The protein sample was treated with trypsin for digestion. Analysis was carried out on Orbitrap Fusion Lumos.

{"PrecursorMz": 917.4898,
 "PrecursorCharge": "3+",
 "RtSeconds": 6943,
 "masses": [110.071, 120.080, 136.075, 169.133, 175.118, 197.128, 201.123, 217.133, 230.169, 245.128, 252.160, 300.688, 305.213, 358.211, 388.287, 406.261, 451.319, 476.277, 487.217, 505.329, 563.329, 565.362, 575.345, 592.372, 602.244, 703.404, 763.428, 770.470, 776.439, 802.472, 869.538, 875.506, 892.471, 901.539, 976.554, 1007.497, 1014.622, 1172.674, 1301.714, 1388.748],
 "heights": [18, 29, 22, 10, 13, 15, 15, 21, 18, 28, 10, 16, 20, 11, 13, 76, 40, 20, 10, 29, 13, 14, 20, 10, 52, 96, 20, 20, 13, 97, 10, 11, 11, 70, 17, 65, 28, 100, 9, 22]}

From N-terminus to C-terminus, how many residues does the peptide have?
Residue count: 21.

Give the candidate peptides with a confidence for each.
(+304.21)-TPPYEDLEISEPVTVNVFLQR (0.99)

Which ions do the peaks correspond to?
175.118 → y1
563.329 → y4
776.439 → y6
875.506 → y7
976.554 → y8
1172.674 → y10
1301.714 → y11
1388.748 → y12
406.261 → b1
763.428 → b4
892.471 → b5
1007.497 → b6
487.217 → internal-PPYE
602.244 → internal-PPYED
120.080 → immonium F
136.075 → immonium Y
305.213 → tag ion

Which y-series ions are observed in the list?
y1, y4, y6, y7, y8, y10, y11 and y12.